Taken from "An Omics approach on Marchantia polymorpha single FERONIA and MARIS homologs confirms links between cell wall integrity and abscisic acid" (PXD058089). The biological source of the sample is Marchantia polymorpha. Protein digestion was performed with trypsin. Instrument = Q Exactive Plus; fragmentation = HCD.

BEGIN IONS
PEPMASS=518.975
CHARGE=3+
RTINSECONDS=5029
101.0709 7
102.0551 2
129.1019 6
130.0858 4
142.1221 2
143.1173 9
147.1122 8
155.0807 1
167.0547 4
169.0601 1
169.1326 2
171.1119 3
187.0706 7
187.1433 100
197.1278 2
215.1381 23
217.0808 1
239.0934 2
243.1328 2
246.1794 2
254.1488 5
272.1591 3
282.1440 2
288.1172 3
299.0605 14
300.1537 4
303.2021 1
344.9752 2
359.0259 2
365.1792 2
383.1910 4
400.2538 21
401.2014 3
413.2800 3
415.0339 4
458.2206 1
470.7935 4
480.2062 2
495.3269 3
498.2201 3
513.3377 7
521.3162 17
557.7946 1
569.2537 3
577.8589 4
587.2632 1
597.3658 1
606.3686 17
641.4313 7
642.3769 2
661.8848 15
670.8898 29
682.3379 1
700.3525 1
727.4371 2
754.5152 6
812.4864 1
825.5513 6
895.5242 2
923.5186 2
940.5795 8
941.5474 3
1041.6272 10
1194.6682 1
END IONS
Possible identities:
1) TLEGITDALKLPGVK (0.99)
PTMs: none | Intensity explained: 84% | Bond coverage: 14 of 14 | Stretches of unproven order: none
Identified fragments: y1 +K 147.1122 | y2 +V 246.1794 | y3 +G 303.2021 | y4 +P 400.2538 | y5 +L 513.3377 | y6 +K 641.4313 | y7 +L 754.5152 | y8 +A 825.5513 | y8^2 413.2800 | y9 +D 940.5795 | y9^2 470.7935 | y10 +T 1041.6272 | y10^2 521.3162 | y11^2 +I 577.8589 | y12^2 +G 606.3686 | y13^2 +E 670.8898 | y14^2 +L 727.4371 | b2 +TL 215.1381 | b4 +EG 401.2014 | y1-18 129.1019 | y1-17 130.0858 | y12-18^2 597.3658 | y13-18^2 661.8848 | b2-18 197.1278 | b4-18 383.1910 | a2 187.1433 | int. GI-28 143.1173 | int. PG 155.0807 | int. EG-18 169.0601 | int. GI 171.1119 | int. EG 187.0706 | int. TD 217.0808 | int. LE 243.1328 | int. PGV 254.1488 | int. GIT 272.1591 | int. LEG-18 282.1440 | int. TDA 288.1172 | int. LEG 300.1537 | Imm-E 102.0551